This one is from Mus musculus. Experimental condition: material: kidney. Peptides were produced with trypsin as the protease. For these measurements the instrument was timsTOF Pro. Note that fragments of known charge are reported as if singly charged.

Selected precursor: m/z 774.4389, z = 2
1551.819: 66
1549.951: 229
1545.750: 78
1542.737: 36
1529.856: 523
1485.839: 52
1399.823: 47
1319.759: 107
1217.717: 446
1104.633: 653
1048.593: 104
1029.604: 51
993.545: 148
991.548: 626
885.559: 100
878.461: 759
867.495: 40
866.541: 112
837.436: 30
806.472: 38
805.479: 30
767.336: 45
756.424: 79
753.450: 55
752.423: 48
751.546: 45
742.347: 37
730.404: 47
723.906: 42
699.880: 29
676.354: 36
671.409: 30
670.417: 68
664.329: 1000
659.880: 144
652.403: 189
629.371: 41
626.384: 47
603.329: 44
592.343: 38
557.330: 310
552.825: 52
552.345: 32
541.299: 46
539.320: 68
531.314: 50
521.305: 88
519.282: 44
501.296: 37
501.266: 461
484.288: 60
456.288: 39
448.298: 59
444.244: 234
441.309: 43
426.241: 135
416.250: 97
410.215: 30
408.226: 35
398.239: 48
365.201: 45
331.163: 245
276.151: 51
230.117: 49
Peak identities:
- 230.117: b2
- 276.151: y2
- 331.163: b3
- 416.250: a4
- 426.241: b4-H2O
- 441.309: int LLK[hydroxyisobutyryl]
- 444.244: b4
- 501.266: y4
- 539.320: b5-H2O
- 552.825: y8(2+)
- 557.330: b5
- 652.403: b6-H2O
- 659.880: y10(2+)
- 664.329: y5
- 670.417: b6
- 723.906: y11(2+)
- 866.541: b7-H2O
- 878.461: y6
- 991.548: y7
- 1029.604: b8-H2O
- 1104.633: y8
- 1217.717: y9
Rank 1: TQTILLK[hydroxyisobutyryl]YPQEK
Estimated confidence: good
Competing matches: nothing close
Mods: hydroxyisobutyrylation on K7 | Formula: C71H118N16O22 | Precursor mass error: +1.7 ppm | Backbone bonds with an ion: 9 of 11 | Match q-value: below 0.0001 | Organism: Mus musculus | Residues whose order the peaks leave open: P9-Q10, E11-K12